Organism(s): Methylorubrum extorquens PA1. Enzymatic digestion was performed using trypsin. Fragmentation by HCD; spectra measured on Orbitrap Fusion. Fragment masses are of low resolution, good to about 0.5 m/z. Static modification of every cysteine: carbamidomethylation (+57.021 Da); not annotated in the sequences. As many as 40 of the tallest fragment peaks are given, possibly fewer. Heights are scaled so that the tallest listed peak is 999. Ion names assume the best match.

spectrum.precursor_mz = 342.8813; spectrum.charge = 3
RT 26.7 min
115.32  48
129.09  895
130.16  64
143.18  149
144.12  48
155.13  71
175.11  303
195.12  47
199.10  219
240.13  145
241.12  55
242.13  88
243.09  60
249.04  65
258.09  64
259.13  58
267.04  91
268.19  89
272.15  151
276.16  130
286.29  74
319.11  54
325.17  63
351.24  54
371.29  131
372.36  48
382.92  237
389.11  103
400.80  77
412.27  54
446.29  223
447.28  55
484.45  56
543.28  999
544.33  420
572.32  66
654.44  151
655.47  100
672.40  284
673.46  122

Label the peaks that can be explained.
y1 +R (175.11), y2 +T (276.16), y3 +L (389.11), y3++ (195.12), y4 +G (446.29), y5 +P (543.28), y5++ (272.15), y6 +E (672.40), y7++ +K (400.80), b4 (484.45), y2-H2O (258.09), y3-H2O (371.29), a2 (199.10), y4 isotope (447.28), y5 isotope (544.33), y6 isotope (673.46)

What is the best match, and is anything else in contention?
LLKEPGLTR - confident, 99%

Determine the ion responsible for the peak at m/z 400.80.
The peak at m/z 400.80 belongs to y7++, i.e. the last 7 residues (KEPGLTR), charge 2+.

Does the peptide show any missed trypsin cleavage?
1; cleavage was missed after K3.